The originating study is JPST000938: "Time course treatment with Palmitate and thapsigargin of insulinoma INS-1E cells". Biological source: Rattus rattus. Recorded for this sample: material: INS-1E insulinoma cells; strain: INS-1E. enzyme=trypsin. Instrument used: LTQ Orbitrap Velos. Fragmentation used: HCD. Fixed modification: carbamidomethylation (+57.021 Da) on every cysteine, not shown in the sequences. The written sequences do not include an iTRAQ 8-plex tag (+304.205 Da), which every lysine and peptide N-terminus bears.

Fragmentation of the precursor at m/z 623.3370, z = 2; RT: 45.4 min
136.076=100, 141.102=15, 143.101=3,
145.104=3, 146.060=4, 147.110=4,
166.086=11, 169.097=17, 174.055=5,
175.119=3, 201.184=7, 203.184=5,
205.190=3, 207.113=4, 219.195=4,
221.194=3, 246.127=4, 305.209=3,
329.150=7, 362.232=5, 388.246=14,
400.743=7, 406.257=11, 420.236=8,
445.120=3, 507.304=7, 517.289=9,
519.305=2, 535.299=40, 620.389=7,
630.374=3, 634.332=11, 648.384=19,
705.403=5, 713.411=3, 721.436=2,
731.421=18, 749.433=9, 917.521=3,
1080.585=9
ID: TELTPAYF 99%
Modifications: only the fixed ones
Elemental formula: C52[13C]7H88N11[15N]O17
Theoretical neutral mass: 1244.6596 Da
Matched intensity: 72%
Cleavages seen: 6 of 7
Protein: Dihydropteridine reductase (Qdpr, P11348)
Observed mass: 1244.659 Da
Order not shown by the fragments: P5-A6
Fragment annotation: 136.08 Y immonium, 141.10 internal PA-CO, 166.09 y1+, 169.10 internal PA, 305.21 whole tag, 329.15 y2+, 406.26 b1+, 507.30 a2+, 517.29 b2-H2O+, 535.30 b2+, 620.39 a3+, 630.37 b3-H2O+, 648.38 b3+, 721.44 a4+, 731.42 b4-H2O+, 749.43 b4+, 917.52 b6+, 1080.59 b7+